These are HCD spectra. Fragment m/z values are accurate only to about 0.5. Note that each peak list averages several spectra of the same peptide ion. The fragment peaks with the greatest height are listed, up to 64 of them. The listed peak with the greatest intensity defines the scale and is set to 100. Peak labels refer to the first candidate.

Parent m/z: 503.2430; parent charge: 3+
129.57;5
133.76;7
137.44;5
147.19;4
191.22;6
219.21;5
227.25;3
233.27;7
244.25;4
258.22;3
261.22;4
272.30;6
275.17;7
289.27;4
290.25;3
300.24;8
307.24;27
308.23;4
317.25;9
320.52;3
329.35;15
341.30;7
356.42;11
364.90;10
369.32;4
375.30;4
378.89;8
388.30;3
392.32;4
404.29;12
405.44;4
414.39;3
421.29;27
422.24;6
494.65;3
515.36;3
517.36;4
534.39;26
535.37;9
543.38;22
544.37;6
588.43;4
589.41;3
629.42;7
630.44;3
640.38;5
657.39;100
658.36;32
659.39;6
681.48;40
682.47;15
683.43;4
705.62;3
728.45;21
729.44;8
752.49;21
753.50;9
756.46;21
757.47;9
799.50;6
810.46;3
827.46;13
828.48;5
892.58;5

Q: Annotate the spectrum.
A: y1 147.19, b2-NH3 300.24, y2 307.24, b2 317.25, b5(2+) 329.35, y5(2+) 341.30, b6(2+) 378.89, y3-NH3 404.29, y3-NH3+i 405.44, y3 421.29, y3+i 422.24, y4-NH3 517.36, y4 534.39, y4+i 535.37, b4 543.38, b5-NH3 640.38, b5 657.39, b5+i 658.36, y5 681.48, y5+i 682.47, y6 752.49, y6+i 753.50, b6 756.46, b6+i 757.47, b7-NH3 810.46, b7 827.46, b7+i 828.48

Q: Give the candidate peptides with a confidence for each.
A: C[Carbamidomethyl]RPENVAFLNC[Carbamidomethyl]K
Chance of being right: 99%